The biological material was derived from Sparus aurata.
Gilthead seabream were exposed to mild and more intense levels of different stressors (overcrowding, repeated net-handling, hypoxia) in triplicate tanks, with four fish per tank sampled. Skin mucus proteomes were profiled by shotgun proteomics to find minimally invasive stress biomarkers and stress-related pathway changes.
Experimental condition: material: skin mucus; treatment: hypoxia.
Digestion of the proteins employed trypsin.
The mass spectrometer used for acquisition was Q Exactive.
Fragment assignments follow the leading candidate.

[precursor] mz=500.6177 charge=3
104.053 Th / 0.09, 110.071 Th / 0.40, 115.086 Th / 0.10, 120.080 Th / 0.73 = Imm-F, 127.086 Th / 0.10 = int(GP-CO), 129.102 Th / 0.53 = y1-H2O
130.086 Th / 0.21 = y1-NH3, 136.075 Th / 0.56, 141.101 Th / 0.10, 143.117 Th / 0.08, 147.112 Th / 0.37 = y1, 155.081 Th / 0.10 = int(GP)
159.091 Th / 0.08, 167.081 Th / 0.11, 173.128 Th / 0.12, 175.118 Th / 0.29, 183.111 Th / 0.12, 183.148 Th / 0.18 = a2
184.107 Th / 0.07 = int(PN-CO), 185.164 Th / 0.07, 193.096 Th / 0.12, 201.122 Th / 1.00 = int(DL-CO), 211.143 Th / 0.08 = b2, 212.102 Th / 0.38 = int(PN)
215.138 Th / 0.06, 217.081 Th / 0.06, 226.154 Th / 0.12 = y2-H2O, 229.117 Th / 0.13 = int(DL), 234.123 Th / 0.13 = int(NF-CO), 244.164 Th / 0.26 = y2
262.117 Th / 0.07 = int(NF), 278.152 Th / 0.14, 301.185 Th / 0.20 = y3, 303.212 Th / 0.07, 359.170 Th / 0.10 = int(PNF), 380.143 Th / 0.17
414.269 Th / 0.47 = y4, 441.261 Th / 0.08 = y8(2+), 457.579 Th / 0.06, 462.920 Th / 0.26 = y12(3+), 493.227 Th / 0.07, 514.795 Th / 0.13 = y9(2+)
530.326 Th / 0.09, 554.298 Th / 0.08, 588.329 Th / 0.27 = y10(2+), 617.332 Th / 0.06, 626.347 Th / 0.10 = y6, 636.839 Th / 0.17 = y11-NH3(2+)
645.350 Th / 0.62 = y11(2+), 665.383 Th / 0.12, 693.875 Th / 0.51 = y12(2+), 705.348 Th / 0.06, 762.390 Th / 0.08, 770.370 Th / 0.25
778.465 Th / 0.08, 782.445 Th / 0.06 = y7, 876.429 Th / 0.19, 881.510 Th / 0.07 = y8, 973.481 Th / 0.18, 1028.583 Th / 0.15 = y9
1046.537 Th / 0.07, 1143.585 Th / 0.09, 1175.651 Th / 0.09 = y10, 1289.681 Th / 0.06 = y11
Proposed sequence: LPNFFVRPDLGPK (99%)
Modified residues: none | Precursor mass error: +1.1 ppm | Bond coverage: 11 of 12 | Source protein: Lysine-specific demethylase (KDM3B, A0A671VC46) | Position in protein: 1549-1561 | Neutral mass: 1498.831 Da